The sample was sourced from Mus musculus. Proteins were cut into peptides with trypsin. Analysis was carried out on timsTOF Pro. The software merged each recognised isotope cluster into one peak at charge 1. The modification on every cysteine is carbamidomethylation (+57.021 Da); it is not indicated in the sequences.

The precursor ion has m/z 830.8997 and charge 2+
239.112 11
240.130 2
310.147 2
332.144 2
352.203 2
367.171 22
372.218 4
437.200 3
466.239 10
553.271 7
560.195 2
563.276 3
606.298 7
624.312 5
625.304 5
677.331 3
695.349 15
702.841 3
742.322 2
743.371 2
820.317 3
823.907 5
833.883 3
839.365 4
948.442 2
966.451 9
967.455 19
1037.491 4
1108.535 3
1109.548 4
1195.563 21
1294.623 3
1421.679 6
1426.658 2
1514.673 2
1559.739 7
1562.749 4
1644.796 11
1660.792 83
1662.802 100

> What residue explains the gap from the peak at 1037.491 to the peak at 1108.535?
The step is 71.044; alanine (A) has residue mass 71.037 and matches it.

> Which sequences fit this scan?
1. THQVSAAPTSSAGDGFK, secure, 99%

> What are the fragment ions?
[(239.11, "b2+"), (367.17, "b3+"), (466.24, "b4+"), (553.27, "b5+"), (606.30, "b6-H2O+"), (624.31, "b6+"), (677.33, "b7-H2O+"), (695.35, "b7+"), (702.84, "y15-H2O++"), (948.44, "y10-H2O+"), (966.45, "y10+"), (1037.49, "y11+"), (1108.54, "y12+"), (1109.55, "y12+ iso1"), (1195.56, "b13+"), (1294.62, "y14+"), (1514.67, "b16+"), (1559.74, "y16+"), (1660.79, "p+")]

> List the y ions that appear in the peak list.
y10, y11, y12, y14 and y16.

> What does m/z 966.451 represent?
Peak m/z 966.451 -> y10+: the last 10 residues (PTSSAGDGFK), charge 1+.

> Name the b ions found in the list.
b2, b3, b4, b5, b6, b7, b13 and b16.